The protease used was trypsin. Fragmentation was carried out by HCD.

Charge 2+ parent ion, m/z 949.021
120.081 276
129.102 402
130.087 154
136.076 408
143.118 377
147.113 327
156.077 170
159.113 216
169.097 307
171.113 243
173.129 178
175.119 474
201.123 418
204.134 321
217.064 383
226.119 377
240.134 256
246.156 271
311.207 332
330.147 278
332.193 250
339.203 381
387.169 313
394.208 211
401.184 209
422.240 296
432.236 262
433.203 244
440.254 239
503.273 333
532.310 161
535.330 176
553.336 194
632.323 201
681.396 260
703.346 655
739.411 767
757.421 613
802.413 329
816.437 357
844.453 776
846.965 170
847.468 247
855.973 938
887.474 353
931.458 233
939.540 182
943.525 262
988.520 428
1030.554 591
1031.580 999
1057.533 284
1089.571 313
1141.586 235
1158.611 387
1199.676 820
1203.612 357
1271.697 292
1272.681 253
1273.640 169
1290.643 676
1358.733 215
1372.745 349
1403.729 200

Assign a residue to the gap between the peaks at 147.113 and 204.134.
A difference of 57.021 is observed; it matches glycine (G), residue mass 57.021.

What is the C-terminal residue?
That is lysine (K).

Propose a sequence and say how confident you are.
{"SVPAGLTLQSVSPQSLQGK": "confident, 99%"}

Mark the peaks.
855.973 [y17²⁺]; 844.453 [y8]; 739.411 [y7-H2O]; 757.421 [y7]; 1030.554 [y10]; 129.102 [y1-H2O]; 1158.611 [y11]; 339.203 [int PAGL]; 226.119 [int PAG]; 1372.745 [y13]; 147.113 [y1]; 204.134 [y2]; 169.097 [b2-H2O]; 1271.697 [y12]; 943.525 [y9]; 332.193 [y3]; 847.468 [y17-NH3²⁺]; 440.254 [int PAGLT]; 1141.586 [y11-NH3]; 159.113 [a2]; 394.208 [b5-H2O]; 553.336 [int PAGLTL]; 846.965 [y17-H2O²⁺]; 532.310 [y5]; 130.087 [y1-NH3]

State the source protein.
Pleckstrin homology domain-containing family A member 5 (PLEKHA5, Q9HAU0), residues 596 to 614.

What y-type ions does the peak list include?
y1, y2, y3, y5, y7, y8, y9, y10, y11, y12, y13 and y17.